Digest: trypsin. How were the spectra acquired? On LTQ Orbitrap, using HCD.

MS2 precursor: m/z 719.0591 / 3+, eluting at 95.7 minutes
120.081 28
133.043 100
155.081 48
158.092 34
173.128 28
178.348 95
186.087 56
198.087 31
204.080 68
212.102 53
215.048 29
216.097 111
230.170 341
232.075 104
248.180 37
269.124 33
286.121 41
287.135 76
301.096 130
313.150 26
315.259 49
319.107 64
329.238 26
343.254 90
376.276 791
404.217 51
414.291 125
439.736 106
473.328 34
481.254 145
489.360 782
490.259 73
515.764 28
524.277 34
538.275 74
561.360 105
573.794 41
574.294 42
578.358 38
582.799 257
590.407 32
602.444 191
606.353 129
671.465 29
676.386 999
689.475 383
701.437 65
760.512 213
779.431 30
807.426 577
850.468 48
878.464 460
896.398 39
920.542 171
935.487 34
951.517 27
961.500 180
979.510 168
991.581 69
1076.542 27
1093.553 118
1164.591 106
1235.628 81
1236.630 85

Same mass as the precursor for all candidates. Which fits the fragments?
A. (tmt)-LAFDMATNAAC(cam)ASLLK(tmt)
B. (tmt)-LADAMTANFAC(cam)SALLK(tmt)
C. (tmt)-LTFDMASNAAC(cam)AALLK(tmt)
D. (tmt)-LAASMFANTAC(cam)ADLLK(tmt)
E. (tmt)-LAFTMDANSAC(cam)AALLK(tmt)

The peptide is (tmt)-LAFDMATNAAC(cam)ASLLK(tmt) (A).

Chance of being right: 99%
Fragment assignments: 376.276: y1 | 489.360: y2 | 602.444: y3 | 689.475: y4 | 760.512: y5 | 920.542: y6 | 991.581: y7 | 343.254: b1 | 414.291: b2 | 561.360: b3 | 676.386: b4 | 807.426: b5 | 878.464: b6 | 979.510: b7 | 1093.553: b8 | 1164.591: b9 | 1235.628: b10 | 671.465: y4-H2O | 961.500: b7-H2O | 315.259: a1 | 779.431: a5 | 850.468: a6 | 951.517: a7 | 158.092: internal NA-CO | 186.087: internal NA | 198.087: internal TN-H2O | 204.080: internal AC(cam)-CO | 216.097: internal TN | 232.075: internal AC(cam) | 269.124: internal ATN-H2O | 287.135: internal ATN | 301.096: internal C(cam)AS-H2O | 319.107: internal C(cam)AS | 120.081: immonium F | 133.043: immonium C(cam) | 230.170: cleaved tag | 1236.630: b10 M+1